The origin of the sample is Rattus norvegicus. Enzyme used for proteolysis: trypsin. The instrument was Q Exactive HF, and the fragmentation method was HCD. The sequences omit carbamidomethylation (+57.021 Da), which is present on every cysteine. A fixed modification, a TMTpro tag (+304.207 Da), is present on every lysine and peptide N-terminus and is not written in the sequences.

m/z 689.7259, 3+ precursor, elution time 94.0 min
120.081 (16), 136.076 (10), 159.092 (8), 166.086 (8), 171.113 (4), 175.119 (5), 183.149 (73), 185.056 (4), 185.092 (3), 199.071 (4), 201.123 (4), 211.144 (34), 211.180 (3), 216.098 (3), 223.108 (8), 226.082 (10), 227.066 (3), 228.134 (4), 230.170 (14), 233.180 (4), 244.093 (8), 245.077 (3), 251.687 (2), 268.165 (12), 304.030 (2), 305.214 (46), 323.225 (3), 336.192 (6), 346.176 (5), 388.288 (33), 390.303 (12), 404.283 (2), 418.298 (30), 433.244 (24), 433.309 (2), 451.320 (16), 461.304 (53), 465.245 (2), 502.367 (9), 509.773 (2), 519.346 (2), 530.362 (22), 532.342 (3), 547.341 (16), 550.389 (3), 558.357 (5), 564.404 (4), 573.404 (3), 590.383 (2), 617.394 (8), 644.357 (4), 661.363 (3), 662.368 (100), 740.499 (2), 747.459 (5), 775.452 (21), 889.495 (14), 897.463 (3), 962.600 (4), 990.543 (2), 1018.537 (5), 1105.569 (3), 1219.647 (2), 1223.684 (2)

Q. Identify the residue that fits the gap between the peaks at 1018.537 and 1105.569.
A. The separation is 87.032, consistent with serine (S) at residue mass 87.032.

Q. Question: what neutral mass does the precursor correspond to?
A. Mass (neutral) 2066.156 Da, computed as (m/z − 1.00728) × 3.

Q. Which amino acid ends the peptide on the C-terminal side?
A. F, phenylalanine.

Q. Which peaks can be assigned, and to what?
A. y1 at 166.086, y2 at 223.108, y3 at 336.192, y4 at 433.244, y6 at 962.600, b1 at 418.298, b2 at 547.341, b3 at 662.368, b4 at 775.452, b5 at 889.495, b6 at 1018.537, b7 at 1105.569, b3-H2O at 644.357, a1 at 390.303, a2 at 519.346, a4 at 747.459, a6 at 990.543, int PLG at 268.165, int SPK at 617.394, int PKPL at 740.499, F immonium at 120.081, tag ion at 305.214

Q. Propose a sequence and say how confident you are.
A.
1) LEDINESPKPLGF (prob. 99%)

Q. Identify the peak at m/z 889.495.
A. The peak at m/z 889.495 is the ion b5, which here means the first 5 residues (LEDIN), charge 1+.

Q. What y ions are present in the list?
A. y1, y2, y3, y4 and y6.

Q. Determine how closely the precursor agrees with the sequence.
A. The m/z calculates to 689.7254, so the error is +0.7 ppm.

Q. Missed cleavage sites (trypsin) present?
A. No.